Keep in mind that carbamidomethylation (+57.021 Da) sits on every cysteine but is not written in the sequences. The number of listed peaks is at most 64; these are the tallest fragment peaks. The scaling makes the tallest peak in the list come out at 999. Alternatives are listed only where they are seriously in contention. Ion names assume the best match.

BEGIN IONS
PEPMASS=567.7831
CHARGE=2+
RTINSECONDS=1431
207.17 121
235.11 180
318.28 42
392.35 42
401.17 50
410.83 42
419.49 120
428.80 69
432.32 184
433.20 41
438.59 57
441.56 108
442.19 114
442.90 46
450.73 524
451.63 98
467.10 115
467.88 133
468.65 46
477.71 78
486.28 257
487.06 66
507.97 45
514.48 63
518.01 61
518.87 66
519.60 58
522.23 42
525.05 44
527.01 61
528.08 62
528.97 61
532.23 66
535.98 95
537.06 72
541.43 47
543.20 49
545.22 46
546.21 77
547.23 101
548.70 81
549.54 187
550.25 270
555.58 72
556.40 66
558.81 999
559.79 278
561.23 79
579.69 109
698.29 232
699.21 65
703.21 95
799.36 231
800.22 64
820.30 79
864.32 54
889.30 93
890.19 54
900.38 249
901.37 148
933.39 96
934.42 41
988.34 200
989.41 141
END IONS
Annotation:
* 558.81 = prec-H2O++
* 450.73 = y7++
* 486.28 = y8++
* 900.38 = y7
* 698.29 = y5
* 799.36 = y6
* 988.34 = b8
* 432.32 = y3
* 235.11 = b2
* 901.37 = y7 isotope
* 989.41 = b8 isotope
* 207.17 = a2
* 703.21 = b6
* 889.30 = b7
* 561.23 = y4
* 546.21 = a5
* 699.21 = y5 isotope
* 800.22 = y6 isotope
* 890.19 = b7 isotope
* 543.20 = y4-H2O
* 433.20 = y3 isotope
Putative IDs:
* YATTHEWVK [99%]
Molecular formula: C53H75N13O15
Monoisotopic mass: 1133.5506 Da
Error: +1.0 ppm
Order not fixed by the main ion series: none

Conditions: The digestion used trypsin. Fragmentation was carried out by CID. Fragment m/z values are accurate only to about 0.5.